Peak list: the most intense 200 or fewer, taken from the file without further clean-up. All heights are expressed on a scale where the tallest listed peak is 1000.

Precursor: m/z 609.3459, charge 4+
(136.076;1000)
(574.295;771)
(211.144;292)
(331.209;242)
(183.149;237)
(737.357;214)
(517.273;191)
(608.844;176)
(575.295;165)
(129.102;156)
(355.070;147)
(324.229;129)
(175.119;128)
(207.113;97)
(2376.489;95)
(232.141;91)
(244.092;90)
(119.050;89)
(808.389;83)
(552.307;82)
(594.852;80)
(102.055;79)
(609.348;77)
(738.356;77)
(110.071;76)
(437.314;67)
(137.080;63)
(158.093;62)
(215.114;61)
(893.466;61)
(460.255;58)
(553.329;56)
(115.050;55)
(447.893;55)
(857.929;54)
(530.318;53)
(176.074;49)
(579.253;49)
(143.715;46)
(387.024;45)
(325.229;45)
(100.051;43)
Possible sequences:
- LPILGICLGHQLIALAYGGEVGRA (prob. 0.60)
Precursor neutral mass: 2433.354 Da
Peak annotations:
Imm-E	102.06
Imm-H	110.07
Imm-Y	136.08
Imm-Y iso1	137.08
a2+	183.15
b2+	211.14
internal-GGE	244.09
b3+	324.23
b3+ iso1	325.23
b4+	437.31
parent++++	609.35
y8+	808.39

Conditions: Sampled organism(s): Methanocaldococcus jannaschii. The sample: material: purified recombinant glutamine amidotransferase, in-gel tryptic peptides; genotype: D110N substitution. Proteins were cut into peptides with trypsin. Instrument | Q Exactive HF.